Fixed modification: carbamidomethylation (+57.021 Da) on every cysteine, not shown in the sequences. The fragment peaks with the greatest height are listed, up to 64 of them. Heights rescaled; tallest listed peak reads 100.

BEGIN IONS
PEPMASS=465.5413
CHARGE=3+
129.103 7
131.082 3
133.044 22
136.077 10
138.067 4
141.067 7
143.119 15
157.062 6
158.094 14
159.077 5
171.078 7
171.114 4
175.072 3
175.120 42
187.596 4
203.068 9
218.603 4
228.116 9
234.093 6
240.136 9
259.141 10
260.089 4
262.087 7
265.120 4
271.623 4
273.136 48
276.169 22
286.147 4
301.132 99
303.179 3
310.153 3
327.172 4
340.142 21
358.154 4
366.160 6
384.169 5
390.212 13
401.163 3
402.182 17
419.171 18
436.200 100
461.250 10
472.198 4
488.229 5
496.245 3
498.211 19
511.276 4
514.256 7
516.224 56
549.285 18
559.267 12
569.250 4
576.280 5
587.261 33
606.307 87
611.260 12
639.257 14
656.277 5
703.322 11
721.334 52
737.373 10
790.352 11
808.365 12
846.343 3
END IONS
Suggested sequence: HYTNASDGLCTR
P(correct): 0.99
Not ruled out: none close
Share of listed intensity explained: 82%
Bond coverage: 10 of 11
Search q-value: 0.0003
From protein: Tyrosine-protein kinase Lck (LCK, P06239)
Species: Homo sapiens
Precursor neutral mass: 1393.602 Da
Order not fixed by the main ion series: H1-Y2
Marked peaks: int AS-CO (131.082), imm(C(cam)) (133.044), imm(Y) (136.077), int AS-H2O (141.067), int GL-CO (143.119), y1-NH3+ (158.094), int AS (159.077), int GL (171.114), int SD-CO (175.072), y1+ (175.120), int SD (203.068), y3++ (218.603), int CT-CO (234.093), y2-NH3+ (259.141), int SDG (260.089), int CT (262.087), int YT (265.120), a2+ (273.136), y2+ (276.169), b2+ (301.132), b3-H2O+ (384.169), b3+ (402.182), y3-NH3+ (419.171), y3+ (436.200), a4+ (488.229), b4-H2O+ (498.211), b4+ (516.224), y4+ (549.285), a5+ (559.267), b5-H2O+ (569.250), b5+ (587.261), y5+ (606.307), b6-H2O+ (656.277), y6-H2O+ (703.322), y6+ (721.334), y7-H2O+ (790.352), y7+ (808.365), b8+ (846.343)

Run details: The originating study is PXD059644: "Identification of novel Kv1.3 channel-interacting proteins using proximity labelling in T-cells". The sample material stems from Homo sapiens. Experimental condition: strain: Jurkat clone E6-1; material: cells; medium: RPMI-1640 with 10% FBS. Digestion: trypsin. Acquired on Q Exactive. Fragment peaks have been charge-reduced to 1+ wherever their charge could be determined.